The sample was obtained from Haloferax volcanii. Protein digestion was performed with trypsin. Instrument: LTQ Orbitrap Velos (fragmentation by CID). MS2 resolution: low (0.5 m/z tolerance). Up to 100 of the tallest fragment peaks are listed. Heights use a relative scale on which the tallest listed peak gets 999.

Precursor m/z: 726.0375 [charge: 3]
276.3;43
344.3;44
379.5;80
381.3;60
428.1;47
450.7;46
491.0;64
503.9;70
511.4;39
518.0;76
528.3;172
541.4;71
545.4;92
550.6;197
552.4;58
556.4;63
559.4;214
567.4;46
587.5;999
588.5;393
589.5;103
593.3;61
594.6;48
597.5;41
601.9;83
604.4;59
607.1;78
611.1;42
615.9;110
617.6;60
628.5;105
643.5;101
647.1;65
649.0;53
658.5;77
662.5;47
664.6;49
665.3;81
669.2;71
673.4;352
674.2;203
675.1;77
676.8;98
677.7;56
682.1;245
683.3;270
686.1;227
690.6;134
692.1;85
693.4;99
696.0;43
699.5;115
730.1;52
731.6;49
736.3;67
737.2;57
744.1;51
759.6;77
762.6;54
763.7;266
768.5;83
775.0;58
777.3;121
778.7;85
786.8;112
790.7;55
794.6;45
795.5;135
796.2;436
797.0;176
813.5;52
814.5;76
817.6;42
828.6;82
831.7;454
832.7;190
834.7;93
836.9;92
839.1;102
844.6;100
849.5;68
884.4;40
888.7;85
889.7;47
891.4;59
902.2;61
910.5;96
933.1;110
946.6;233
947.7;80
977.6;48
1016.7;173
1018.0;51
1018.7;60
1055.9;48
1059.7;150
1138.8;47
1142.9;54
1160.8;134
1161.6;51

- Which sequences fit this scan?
    GTRLQSSTGKTLDEDPMLAR 99%

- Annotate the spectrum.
  b11-H2O 2+	550.6
b5	556.4
b11 2+	559.4
y5	587.5
y5 iso1	588.5
b6	643.5
y12 2+ or b13 2+	673.4
b15-H2O 2+	786.8
b15 2+	795.5
y7 or b8	831.7
b9	888.7
b9 iso1	889.7
y8	946.6
y8 iso1	947.7
b10	1016.7
y9	1059.7
y10	1160.8
y10 iso1	1161.6

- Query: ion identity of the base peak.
  m/z 587.5 corresponds to y5, i.e. the last 5 residues (PMLAR), charge 1+.

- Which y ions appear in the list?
  y5, y8, y9 and y10.